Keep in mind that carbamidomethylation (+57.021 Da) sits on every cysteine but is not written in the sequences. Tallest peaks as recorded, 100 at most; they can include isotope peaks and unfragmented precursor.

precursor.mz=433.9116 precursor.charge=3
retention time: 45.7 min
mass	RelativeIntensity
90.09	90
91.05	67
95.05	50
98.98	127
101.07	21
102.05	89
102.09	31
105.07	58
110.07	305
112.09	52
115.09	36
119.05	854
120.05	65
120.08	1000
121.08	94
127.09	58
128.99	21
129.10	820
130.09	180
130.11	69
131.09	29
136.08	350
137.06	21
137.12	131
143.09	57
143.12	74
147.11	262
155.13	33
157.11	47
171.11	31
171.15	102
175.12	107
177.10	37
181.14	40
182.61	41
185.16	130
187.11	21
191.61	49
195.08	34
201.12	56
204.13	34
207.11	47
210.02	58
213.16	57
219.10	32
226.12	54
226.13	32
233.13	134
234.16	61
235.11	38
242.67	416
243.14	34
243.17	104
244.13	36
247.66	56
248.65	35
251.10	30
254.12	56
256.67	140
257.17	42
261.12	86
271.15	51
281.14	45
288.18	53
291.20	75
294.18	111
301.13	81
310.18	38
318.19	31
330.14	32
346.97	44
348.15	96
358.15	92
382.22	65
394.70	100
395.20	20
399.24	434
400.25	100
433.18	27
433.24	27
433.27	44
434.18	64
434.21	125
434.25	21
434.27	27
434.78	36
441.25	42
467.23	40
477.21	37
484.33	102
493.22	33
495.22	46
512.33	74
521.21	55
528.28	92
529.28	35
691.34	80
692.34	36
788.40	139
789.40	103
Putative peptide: RNKIPYSFFK (confident)
Modifications: none | Formula: C63H94N16O14 | Theoretical neutral mass: 1298.7135 Da | Mass error: -0.4 ppm | Cleavages seen: 8 of 9 | From protein: Sulfhydryl oxidase 1 (QSOX1, O00391)
Annotated peaks: {"147.11": "y1", "294.18": "y2", "441.25": "y3", "528.28": "y4", "691.34": "y5", "788.40": "y6", "394.70": "y6²⁺", "271.15": "b2", "399.24": "b3", "512.33": "b4", "256.67": "b4²⁺", "129.10": "y1-H2O", "130.09": "y1-NH3", "254.12": "b2-NH3", "382.22": "b3-NH3", "191.61": "b3-NH3²⁺", "247.66": "b4-H2O²⁺", "484.33": "a4", "330.14": "int PYS-H2O", "348.15": "int PYS", "495.22": "int PYSF", "112.09": "immonium R-NH3", "120.08": "immonium F", "136.08": "immonium Y", "121.08": "immonium F M+1", "130.11": "y1-H2O M+1", "257.17": "b4²⁺ M+1", "395.20": "y6²⁺ M+1", "400.25": "b3 M+1", "529.28": "y4 M+1", "692.34": "y5 M+1", "789.40": "y6 M+1"}

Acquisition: The analysed material came from Homo sapiens. Sample details: strain: MDA-MB-231; material: conditioned medium (secretome); method: SILAC, Q Exactive. Cleaved with trypsin. Method used for fragmentation: HCD.